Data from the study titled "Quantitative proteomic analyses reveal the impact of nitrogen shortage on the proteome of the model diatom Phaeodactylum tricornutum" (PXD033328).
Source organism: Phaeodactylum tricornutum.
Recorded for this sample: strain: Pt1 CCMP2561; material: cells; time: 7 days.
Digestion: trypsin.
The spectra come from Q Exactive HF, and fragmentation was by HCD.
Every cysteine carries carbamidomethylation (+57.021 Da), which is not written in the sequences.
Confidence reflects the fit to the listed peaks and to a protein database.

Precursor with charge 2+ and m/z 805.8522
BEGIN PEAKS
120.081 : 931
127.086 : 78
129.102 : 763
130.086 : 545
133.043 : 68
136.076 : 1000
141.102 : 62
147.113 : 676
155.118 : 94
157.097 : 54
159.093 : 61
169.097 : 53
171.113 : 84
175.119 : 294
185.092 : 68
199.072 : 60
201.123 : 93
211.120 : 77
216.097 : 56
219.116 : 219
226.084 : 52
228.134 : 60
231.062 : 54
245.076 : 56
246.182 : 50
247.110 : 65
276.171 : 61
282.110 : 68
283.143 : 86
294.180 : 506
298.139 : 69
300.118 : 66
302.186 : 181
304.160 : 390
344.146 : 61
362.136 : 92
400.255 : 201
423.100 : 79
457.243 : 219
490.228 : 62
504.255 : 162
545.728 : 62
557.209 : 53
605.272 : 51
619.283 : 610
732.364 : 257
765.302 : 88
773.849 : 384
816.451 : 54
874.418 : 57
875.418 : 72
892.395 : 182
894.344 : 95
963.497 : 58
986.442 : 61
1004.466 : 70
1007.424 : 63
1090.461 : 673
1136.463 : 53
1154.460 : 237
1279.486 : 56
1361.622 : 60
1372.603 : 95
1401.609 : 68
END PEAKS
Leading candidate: ARFEDLCM[+15.9949]DYFK (confident, 99%)
Modifications: oxidation on M8
Formula: C71H103N17O22S2
Precursor mass error: -0.4 ppm
Explained intensity: 65%
Bond coverage: 7 of 11
Residues the ladder does not order: A1-E4, M8-D9
Peak assignments: 120.081 imm. F, 129.102 y1-H2O, 130.086 y1-NH3, 133.043 imm. C(cam), 136.076 imm. Y, 147.113 y1, 211.120 b2-NH3, 245.076 internal ED, 276.171 y2-H2O, 294.180 y2, 423.100 internal CM[+15.9949]D, 457.243 y3, 504.255 b4, 619.283 b5, 732.364 b6, 773.849 precursor-CH4SO++, 892.395 b7, 1090.461 b9-CH4SO, 1154.460 b9